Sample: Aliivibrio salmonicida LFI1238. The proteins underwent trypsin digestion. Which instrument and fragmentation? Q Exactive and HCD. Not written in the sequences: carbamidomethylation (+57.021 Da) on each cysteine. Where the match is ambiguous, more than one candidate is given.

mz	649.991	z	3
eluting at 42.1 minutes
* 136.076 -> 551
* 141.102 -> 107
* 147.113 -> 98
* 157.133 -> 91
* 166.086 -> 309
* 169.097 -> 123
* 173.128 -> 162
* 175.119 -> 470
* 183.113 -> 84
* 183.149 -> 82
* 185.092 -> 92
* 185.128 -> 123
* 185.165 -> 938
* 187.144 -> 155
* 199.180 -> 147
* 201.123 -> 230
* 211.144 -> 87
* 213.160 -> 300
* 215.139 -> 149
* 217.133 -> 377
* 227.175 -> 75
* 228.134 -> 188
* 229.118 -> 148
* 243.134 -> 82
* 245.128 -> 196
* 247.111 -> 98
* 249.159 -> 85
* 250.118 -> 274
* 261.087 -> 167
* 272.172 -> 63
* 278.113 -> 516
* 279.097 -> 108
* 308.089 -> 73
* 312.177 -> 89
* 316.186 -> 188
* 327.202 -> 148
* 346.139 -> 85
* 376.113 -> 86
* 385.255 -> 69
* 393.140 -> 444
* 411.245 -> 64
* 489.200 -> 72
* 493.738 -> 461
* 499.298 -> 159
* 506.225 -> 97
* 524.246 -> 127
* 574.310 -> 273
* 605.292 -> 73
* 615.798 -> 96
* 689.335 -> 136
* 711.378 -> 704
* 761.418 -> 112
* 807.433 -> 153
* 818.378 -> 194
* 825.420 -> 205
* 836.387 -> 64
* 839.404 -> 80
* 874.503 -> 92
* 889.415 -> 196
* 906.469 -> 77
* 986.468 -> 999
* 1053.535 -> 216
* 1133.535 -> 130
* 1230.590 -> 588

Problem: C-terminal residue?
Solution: Arginine, R.

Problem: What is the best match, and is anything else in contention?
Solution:
* VINYDLPFPAEDYVHR: 0.99

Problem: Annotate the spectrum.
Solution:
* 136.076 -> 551 [imm(Y)]
* 141.102 -> 107 [internal PA-CO]
* 147.113 -> 98 [n/a]
* 157.133 -> 91 [n/a]
* 166.086 -> 309 [n/a]
* 169.097 -> 123 [internal PA]
* 173.128 -> 162 [n/a]
* 175.119 -> 470 [y1]
* 183.113 -> 84 [n/a]
* 183.149 -> 82 [internal LP-CO]
* 185.092 -> 92 [n/a]
* 185.128 -> 123 [n/a]
* 185.165 -> 938 [a2]
* 187.144 -> 155 [n/a]
* 199.180 -> 147 [n/a]
* 201.123 -> 230 [internal DL-CO]
* 211.144 -> 87 [internal LP]
* 213.160 -> 300 [b2]
* 215.139 -> 149 [n/a]
* 217.133 -> 377 [internal PF-CO]
* 227.175 -> 75 [n/a]
* 228.134 -> 188 [internal IN]
* 229.118 -> 148 [internal DL]
* 243.134 -> 82 [n/a]
* 245.128 -> 196 [internal PF]
* 247.111 -> 98 [n/a]
* 249.159 -> 85 [n/a]
* 250.118 -> 274 [internal NY-CO]
* 261.087 -> 167 [n/a]
* 272.172 -> 63 [n/a]
* 278.113 -> 516 [internal NY]
* 279.097 -> 108 [internal YD]
* 308.089 -> 73 [n/a]
* 312.177 -> 89 [y2]
* 316.186 -> 188 [n/a]
* 327.202 -> 148 [b3]
* 346.139 -> 85 [n/a]
* 376.113 -> 86 [n/a]
* 385.255 -> 69 [n/a]
* 393.140 -> 444 [internal NYD]
* 411.245 -> 64 [y3]
* 489.200 -> 72 [n/a]
* 493.738 -> 461 [y8^2]
* 499.298 -> 159 [n/a]
* 506.225 -> 97 [internal INYD]
* 524.246 -> 127 [n/a]
* 574.310 -> 273 [y4]
* 605.292 -> 73 [b5]
* 615.798 -> 96 [y10^2]
* 689.335 -> 136 [y5]
* 711.378 -> 704 [n/a]
* 761.418 -> 112 [n/a]
* 807.433 -> 153 [n/a]
* 818.378 -> 194 [y6]
* 825.420 -> 205 [n/a]
* 836.387 -> 64 [n/a]
* 839.404 -> 80 [n/a]
* 874.503 -> 92 [n/a]
* 889.415 -> 196 [y7]
* 906.469 -> 77 [n/a]
* 986.468 -> 999 [y8]
* 1053.535 -> 216 [n/a]
* 1133.535 -> 130 [y9]
* 1230.590 -> 588 [y10]

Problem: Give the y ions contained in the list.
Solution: y1, y2, y3, y4, y5, y6, y7, y8, y9 and y10.

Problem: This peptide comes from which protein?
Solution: DEAD-box ATP-dependent RNA helicase RhpA (rhlE, B6EIK4), residues 316 to 331.

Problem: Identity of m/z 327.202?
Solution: The m/z 327.202 peak is b3, meaning the first 3 residues (VIN), charge 1+.